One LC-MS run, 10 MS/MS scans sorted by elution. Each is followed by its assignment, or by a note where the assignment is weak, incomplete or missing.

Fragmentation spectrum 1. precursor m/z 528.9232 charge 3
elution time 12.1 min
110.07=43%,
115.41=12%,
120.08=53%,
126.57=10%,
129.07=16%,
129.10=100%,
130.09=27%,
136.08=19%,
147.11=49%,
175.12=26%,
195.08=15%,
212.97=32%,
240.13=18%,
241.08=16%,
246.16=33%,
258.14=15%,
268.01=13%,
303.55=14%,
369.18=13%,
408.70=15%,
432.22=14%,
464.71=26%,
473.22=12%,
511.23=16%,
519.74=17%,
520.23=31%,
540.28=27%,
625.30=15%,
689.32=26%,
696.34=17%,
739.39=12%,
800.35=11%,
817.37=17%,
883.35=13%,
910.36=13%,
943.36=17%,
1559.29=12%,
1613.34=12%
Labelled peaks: 175.12 -> y1 | 246.16 -> y2 | 432.22 -> y4 | 689.32 -> y6 | 817.37 -> y7 | 625.30 -> b6 | 696.34 -> b7 | 800.35 -> y7-NH3
Proposed sequence: GRQPGEAAQEQADAR isolated at M+1 (high, 99%)
Organism: Bos taurus; Residues whose order the peaks leave open: G1-E6, E10-Q11, A12-D13

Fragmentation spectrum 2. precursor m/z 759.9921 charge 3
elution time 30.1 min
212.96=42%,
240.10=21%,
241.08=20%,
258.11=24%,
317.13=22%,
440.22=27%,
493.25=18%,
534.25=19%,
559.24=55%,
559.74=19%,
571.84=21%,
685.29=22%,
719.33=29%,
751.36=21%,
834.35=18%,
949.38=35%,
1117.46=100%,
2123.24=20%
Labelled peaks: 534.25 -> y5 | 719.33 -> y7 | 834.35 -> y8 | 949.38 -> y9 | 1117.46 -> y11 | 559.24 -> y11(2+) | 258.11 -> b2 | 240.10 -> b2-H2O | 241.08 -> b2-NH3 | 440.22 -> b4-H2O | 685.29 -> b6-H2O | 317.13 -> internal C(pam)AA
Proposed sequence: EQSIC(pam)AAEEQPADDGQGDTNK isolated at M+1 (fairly high, 90%)
Organism: Bos taurus; Residues whose order the peaks leave open: E1-Q2, S3-Q10, P11-A12, G15-Q16, G17-K21

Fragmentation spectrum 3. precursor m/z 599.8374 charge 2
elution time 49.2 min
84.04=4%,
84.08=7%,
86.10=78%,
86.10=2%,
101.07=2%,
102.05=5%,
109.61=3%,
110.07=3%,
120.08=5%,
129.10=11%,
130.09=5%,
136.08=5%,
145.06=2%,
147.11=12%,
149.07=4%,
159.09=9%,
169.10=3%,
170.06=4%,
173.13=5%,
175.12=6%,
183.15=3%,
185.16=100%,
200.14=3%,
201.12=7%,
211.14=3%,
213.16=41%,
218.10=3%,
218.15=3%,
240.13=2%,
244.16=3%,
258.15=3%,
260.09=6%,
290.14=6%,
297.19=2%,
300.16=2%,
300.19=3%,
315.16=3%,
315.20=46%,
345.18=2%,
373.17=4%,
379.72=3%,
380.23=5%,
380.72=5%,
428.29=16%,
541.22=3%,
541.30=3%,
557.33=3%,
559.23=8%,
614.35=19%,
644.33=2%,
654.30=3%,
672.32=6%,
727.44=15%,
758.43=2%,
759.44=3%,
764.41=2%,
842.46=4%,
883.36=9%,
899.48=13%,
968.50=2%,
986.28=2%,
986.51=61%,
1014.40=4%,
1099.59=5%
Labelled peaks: 147.11 -> y1 | 218.15 -> y2 | 315.20 -> y3 | 428.29 -> y4 | 557.33 -> y5 | 614.35 -> y6 | 727.44 -> y7 | 842.46 -> y8 | 899.48 -> y9 | 986.51 -> y10 | 1099.59 -> y11 | 213.16 -> b2 | 300.19 -> b3 | 129.10 -> y1-H2O | 130.09 -> y1-NH3 | 200.14 -> y2-H2O | 201.12 -> y2-NH3 | 297.19 -> y3-H2O | 968.50 -> y10-H2O | 185.16 -> a2 | 145.06 -> internal SG | 169.10 -> internal PA | 183.15 -> internal LP-CO | 211.14 -> internal LP | 240.13 -> internal LSG-H2O | 258.15 -> internal LSG | 260.09 -> internal SGD | 300.16 -> internal LGQ(deam) | 373.17 -> internal LSGD | 84.08 -> imm. K-NH3 | 86.10 -> imm. L/I
Proposed sequence: VLSGDLGQ(deam)LPAK (high, 99%)
Organism: Bos taurus; Residues whose order the peaks leave open: none

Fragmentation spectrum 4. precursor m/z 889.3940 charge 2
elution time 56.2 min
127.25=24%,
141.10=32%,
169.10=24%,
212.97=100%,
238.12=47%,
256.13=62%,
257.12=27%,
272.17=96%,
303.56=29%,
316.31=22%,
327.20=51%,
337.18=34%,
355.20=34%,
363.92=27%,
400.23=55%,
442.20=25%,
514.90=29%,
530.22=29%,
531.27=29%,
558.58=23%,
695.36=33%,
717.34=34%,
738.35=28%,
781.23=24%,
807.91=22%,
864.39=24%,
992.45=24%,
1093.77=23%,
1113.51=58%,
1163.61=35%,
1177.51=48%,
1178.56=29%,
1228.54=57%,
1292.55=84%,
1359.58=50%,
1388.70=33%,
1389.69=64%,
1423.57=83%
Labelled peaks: 272.17 -> y2 | 400.23 -> y3 | 531.27 -> y4 | 717.34 -> y5 | 864.39 -> y6 | 992.45 -> y7 | 1177.51 -> y10 | 1292.55 -> y11 | 1423.57 -> y12 | 169.10 -> b2 | 256.13 -> b3 | 355.20 -> b4 | 238.12 -> b3-H2O | 337.18 -> b4-H2O | 141.10 -> a2 | 327.20 -> a4 | 257.12 -> internal GAQ
Proposed sequence: APSVMN(deam)GGAQM(ox)WMQPR (fairly high, 90%)
Organism: Bos taurus; Residues whose order the peaks leave open: A1-P2, G7-A9, P15-R16

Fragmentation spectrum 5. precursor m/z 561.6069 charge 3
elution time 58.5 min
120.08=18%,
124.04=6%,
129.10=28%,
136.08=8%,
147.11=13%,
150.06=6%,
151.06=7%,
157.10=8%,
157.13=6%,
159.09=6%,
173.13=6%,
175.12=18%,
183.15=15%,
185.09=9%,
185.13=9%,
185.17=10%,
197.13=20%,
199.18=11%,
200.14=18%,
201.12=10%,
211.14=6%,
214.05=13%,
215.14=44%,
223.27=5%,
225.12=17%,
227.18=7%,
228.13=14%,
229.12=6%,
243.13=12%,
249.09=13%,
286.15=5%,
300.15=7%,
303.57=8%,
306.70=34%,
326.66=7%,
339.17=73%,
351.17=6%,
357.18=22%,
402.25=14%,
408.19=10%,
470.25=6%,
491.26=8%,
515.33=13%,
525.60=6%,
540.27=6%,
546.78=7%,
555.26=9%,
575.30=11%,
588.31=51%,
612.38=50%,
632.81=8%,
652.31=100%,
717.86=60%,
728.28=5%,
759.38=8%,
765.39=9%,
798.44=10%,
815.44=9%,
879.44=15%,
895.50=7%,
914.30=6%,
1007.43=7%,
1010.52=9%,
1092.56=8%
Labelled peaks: 175.12 -> y1 | 402.25 -> y3 | 515.33 -> y4 | 612.38 -> y5 | 306.70 -> y5(2+) | 798.44 -> y7 | 575.30 -> y10(2+) | 632.81 -> y11(2+) | 717.86 -> y13(2+) | 249.09 -> b2 | 286.15 -> y2-NH3 | 185.09 -> b2-CH4SO | 1007.43 -> b10-CH4SO | 540.27 -> prec-CH4SO(3+)
Proposed sequence: TM(ox)GIDDLTGEPLVQR, carrying a sodium ion in place of a proton (+21.982 Da) at an undetermined site (fairly high, 90%)
Organism: Bos taurus

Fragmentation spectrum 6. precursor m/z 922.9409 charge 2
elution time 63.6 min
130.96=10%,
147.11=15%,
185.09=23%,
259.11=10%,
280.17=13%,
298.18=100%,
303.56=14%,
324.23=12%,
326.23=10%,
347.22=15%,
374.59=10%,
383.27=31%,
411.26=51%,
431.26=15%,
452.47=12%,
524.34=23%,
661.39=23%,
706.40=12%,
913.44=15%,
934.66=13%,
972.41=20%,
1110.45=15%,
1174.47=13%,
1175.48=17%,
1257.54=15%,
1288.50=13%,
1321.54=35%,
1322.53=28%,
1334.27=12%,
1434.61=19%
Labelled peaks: 147.11 -> y1 | 431.26 -> y4 | 706.40 -> y6 | 972.41 -> y8 | 1174.47 -> y10 | 1321.54 -> y11 | 1434.61 -> y12 | 185.09 -> b2 | 298.18 -> b3 | 411.26 -> b4 | 524.34 -> b5 | 1257.54 -> y11-CH4SO | 280.17 -> b3-H2O | 383.27 -> a4 | 324.23 -> internal PLI | 1175.48 -> y10 isotope
Proposed sequence: SPLIIFSDC(triox)DM(ox)KNAVK (fairly high, 85%)
Organism: Bos taurus; Residues whose order the peaks leave open: S1-P2, S7-D8, C9-D10, M11-K12, N13-V15

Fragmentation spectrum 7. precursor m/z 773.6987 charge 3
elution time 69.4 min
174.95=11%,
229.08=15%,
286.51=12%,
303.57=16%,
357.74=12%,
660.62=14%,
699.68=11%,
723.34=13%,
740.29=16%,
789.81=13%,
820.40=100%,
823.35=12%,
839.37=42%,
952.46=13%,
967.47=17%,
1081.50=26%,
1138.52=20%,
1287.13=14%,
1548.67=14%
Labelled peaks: 723.34 -> y6 | 820.40 -> y7 | 967.47 -> y8 | 1081.50 -> y9 | 740.29 -> b7 | 839.37 -> b8 | 952.46 -> b9 | 1138.52 -> b11
Proposed sequence: MGHGDEIVLADVNFPSSSIC(pam)R isolated at M+1 (fairly high, 90%)
Organism: Bos taurus; Residues whose order the peaks leave open: M1-I7, A10-D11, S16-R21

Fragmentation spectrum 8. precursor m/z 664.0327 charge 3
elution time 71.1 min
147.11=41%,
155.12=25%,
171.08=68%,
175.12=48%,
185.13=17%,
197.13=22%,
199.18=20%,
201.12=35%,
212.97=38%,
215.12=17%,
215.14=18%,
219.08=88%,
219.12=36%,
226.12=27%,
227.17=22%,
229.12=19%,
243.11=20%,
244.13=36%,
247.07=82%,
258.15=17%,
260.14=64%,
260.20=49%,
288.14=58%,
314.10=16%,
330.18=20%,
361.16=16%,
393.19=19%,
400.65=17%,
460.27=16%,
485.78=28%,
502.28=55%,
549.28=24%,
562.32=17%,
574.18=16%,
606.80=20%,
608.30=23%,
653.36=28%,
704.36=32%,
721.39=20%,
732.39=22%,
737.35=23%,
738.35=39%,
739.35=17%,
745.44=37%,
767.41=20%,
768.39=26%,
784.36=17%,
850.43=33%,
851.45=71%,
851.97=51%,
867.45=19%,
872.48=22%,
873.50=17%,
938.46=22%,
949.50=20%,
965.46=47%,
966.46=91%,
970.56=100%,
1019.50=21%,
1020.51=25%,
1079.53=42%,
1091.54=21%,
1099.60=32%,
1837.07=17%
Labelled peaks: 147.11 -> y1 | 260.20 -> y2 | 460.27 -> y4 | 745.44 -> y7 | 873.50 -> y8 | 970.56 -> y9 | 485.78 -> y9(2+) | 1099.60 -> y10 | 721.39 -> y13(2+) | 288.14 -> b2 | 872.48 -> b7-H2O | 260.14 -> a2
Proposed sequence: LC(pam)FLDKVEPQATIAEIK isolated at M+1 (high, 99%)
Organism: Bos taurus; Residues whose order the peaks leave open: L1-C2, F3-L4, D5-V7, A11-I13, A14-E15

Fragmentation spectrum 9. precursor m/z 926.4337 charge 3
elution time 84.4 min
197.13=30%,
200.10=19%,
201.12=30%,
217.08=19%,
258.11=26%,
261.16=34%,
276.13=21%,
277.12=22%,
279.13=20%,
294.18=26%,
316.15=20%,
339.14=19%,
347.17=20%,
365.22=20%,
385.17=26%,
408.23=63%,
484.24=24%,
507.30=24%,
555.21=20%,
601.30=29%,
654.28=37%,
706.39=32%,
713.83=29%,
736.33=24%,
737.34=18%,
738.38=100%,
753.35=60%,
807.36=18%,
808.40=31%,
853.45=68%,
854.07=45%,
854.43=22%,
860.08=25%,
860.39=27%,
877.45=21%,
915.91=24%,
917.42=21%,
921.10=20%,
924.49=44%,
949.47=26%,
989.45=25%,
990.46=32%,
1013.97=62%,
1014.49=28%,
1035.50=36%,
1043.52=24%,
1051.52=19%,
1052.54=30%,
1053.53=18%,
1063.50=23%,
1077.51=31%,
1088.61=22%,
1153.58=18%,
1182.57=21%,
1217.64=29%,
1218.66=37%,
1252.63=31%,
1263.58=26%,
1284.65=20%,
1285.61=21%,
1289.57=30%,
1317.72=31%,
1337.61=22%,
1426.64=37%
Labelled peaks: 261.16 -> y2 | 408.23 -> y3 | 507.30 -> y4 | 706.39 -> y6 | 853.45 -> y7 | 924.49 -> y8 | 1052.54 -> y9 | 1284.65 -> y11 | 217.08 -> b2 | 316.15 -> b3 | 736.33 -> b6 | 807.36 -> b7 | 860.39 -> b8-H2O | 989.45 -> b9-NH3 | 347.17 -> internal QAF
Proposed sequence: TDVC(pam)VFAAQEDLETMQAFAQVFNK isolated at M+1 (low, 50%) or TDVC(pam)VFAAQEDLETMQ(deam)AFAQVFNK (very low, 25%) or TDVC(pam)VFAAQ(deam)EDLETMQAFAQVFNK (very low, 10%)
Organism: Bos taurus

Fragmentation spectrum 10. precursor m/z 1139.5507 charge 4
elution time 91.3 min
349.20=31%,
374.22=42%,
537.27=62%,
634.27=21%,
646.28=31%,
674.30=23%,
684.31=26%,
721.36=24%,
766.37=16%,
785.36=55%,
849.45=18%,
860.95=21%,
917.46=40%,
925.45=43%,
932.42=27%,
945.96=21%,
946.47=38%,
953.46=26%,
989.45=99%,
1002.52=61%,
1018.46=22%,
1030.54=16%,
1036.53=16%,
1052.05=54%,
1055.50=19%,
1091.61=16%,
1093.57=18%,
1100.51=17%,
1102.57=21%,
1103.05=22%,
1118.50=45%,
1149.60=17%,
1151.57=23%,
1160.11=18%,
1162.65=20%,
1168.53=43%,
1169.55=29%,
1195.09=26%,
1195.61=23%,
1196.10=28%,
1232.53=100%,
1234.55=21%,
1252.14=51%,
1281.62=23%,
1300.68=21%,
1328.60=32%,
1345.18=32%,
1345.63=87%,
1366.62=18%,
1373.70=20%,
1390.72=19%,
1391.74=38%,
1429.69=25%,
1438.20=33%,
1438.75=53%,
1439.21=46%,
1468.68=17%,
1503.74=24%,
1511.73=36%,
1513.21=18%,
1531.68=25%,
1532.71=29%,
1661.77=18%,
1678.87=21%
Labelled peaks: 374.22 -> y3 | 537.27 -> y4 | 684.31 -> y5 | 785.36 -> y6 | 932.42 -> y7 | 989.45 -> y8 | 1118.50 -> y9 | 1232.53 -> y10 | 1345.63 -> y11 | 1531.68 -> y12 | 766.37 -> y12(2+) | 1091.61 -> b10 | 1162.65 -> b11 | 945.96 -> b17(2+) | 1002.52 -> b18(2+) | 1052.05 -> b19(2+) | 1102.57 -> b20(2+) | 1195.09 -> b22(2+) | 1252.14 -> b23(2+) | 1345.18 -> b24(2+) | 1373.70 -> b25(2+) | 1438.20 -> b26(2+) | 1511.73 -> b27(2+) | 721.36 -> y6-CH4SO | 925.45 -> y8-CH4SO | 1168.53 -> y10-CH4SO | 1281.62 -> y11-CH4SO | 1328.60 -> y11-NH3 | 1661.77 -> y13-NH3 | 1093.57 -> b20-H2O(2+) | 1429.69 -> b26-NH3(2+)
Proposed sequence: SLADVIIHEIAHSWFGNLVTNANWGEFWLNEGFTM(ox)YAQR isolated at M+2 (high, 98%)
Residues whose order the peaks leave open: S1-I10, H12-N17, N21-A22, A37-R39

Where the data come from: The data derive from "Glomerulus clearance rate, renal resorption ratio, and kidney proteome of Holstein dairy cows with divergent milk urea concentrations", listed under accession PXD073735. Sample: Bos taurus. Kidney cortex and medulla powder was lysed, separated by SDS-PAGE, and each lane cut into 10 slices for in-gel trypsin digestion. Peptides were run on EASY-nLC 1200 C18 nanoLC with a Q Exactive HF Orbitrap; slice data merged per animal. Digestion protease: trypsin. Spectra were acquired on Q Exactive HF.